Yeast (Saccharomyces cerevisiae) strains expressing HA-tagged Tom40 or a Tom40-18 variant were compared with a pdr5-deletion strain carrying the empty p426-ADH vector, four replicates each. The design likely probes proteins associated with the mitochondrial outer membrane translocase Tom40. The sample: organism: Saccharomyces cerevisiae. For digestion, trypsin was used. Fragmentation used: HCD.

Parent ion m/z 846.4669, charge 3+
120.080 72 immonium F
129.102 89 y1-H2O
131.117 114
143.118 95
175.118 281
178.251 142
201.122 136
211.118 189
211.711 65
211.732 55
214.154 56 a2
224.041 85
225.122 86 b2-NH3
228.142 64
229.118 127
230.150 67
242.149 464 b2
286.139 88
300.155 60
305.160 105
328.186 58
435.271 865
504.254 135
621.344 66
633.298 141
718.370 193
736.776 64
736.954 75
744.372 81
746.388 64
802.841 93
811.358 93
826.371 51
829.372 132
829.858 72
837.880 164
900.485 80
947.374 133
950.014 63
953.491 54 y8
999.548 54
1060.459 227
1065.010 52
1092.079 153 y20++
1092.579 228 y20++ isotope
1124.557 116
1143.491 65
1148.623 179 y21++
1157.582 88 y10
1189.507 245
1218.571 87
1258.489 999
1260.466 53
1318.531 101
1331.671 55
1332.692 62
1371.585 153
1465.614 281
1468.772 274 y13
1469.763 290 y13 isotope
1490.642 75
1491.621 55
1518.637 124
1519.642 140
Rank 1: LQIGEVVTTKPTIGFNVETLSYK
Reliability: 0.60